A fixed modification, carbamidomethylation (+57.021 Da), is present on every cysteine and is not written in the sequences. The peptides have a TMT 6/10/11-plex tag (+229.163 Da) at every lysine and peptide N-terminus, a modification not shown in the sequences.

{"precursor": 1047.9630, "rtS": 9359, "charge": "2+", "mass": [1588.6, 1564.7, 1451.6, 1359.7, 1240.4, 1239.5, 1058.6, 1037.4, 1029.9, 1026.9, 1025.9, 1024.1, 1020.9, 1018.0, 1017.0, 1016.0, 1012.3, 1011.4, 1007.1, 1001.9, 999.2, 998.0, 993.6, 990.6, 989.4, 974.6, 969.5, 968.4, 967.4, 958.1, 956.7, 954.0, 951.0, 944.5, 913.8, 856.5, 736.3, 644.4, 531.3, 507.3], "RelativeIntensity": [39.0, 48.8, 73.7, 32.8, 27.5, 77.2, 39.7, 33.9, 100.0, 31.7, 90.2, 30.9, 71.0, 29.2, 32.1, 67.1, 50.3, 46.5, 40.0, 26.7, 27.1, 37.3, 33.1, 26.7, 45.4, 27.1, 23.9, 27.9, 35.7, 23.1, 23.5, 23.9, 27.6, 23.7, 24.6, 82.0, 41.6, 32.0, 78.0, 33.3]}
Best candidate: WDLPDSDWDNDSSSAR
How sure: 0.90
PTMs: only the fixed ones
Backbone bonds with an ion: 6 of 15
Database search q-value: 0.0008
From protein: Spectrin beta chain (Sptbn2, Q68FG2)
Residues: 26-41
Fragment annotation: 507.3 (y5), 531.3 (b2), 644.4 (b3), 736.3 (y7), 856.5 (b5), 1037.4 (y9), 1058.6 (b7), 1239.5 (y11), 1240.4 (y11 isotope), 1359.7 (b9), 1451.6 (y13), 1564.7 (y14), 1588.6 (b11)

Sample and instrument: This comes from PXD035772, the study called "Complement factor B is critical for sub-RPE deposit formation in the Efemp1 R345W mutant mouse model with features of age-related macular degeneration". Source organism: Mus musculus. Proteins were cut into peptides with trypsin. The measurements used Orbitrap Fusion Lumos as the mass spectrometer and CID for fragmentation. Fragment tolerance: 0.5 m/z.